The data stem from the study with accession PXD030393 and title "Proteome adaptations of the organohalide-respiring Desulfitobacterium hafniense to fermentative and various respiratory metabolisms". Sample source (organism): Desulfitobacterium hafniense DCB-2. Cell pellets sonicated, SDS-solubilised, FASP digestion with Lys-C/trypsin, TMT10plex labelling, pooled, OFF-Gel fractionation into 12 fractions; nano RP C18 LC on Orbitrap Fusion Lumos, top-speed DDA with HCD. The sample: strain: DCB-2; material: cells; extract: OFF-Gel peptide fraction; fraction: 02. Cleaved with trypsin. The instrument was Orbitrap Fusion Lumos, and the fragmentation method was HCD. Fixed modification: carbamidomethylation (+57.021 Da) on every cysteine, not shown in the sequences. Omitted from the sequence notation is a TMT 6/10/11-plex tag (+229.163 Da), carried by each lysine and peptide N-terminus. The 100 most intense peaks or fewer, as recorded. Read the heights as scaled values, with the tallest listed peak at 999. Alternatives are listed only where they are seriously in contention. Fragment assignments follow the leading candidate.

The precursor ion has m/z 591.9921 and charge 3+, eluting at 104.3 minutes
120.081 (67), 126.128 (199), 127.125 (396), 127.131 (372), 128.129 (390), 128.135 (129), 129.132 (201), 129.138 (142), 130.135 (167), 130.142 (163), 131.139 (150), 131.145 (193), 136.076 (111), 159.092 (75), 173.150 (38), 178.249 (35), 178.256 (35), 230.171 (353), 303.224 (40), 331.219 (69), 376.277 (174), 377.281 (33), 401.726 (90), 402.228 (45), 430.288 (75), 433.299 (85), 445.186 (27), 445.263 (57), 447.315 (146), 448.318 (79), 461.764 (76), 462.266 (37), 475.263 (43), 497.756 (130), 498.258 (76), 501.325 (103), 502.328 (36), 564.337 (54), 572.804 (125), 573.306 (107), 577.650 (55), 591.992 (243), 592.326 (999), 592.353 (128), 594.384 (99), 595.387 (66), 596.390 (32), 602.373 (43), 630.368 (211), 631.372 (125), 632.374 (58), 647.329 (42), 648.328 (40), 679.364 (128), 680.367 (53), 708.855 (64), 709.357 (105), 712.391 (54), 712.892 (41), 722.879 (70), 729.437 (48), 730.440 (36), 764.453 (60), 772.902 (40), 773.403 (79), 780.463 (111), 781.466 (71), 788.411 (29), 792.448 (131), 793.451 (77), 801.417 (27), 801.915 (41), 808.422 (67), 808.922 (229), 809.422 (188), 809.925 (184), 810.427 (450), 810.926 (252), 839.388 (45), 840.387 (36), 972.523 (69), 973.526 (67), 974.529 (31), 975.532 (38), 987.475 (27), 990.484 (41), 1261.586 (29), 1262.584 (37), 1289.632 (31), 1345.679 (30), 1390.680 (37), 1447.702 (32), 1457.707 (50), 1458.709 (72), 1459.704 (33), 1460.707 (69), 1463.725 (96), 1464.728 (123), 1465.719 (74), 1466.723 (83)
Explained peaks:
- 376.277: y1 +K
- 447.315: y2 +A
- 594.384: y3 +F
- 780.463: y4 +W
- 572.804: y7 2+ +VQD[Cation:Na]
- 331.219: b1 +T
- 430.288: b2 +V
- 501.325: b3 +A
- 630.368: b4 +E
- 729.437: b5 +V
- 303.224: a1
- 602.373: a4
- 591.992: precursor 3+
- 120.081: imm. F
- 159.092: imm. W
- 230.171: whole tag
- 126.128: reporter ion
- 127.125: reporter ion
- 127.131: reporter ion
- 128.129: reporter ion
- 128.135: reporter ion
- 129.132: reporter ion
- 129.138: reporter ion
- 130.135: reporter ion
- 130.142: reporter ion
- 131.139: reporter ion
- 131.145: reporter ion
- 377.281: y1 M+1
- 448.318: y2 M+1
- 502.328: b3 M+1
- 573.306: y7 2+ M+1
- 595.387: y3 M+1
- 596.390: y3 M+2
- 631.372: b4 M+1
- 632.374: b4 M+2
- 730.440: b5 M+1
- 781.466: y4 M+1
Best match: TVAEVQDWFAK, carrying a sodium ion in place of a proton (+21.982 Da) at an undetermined site
Estimated probability: 0.90
Next best: -
Organism: Desulfitobacterium hafniense
Neutral mass: 1772.954 Da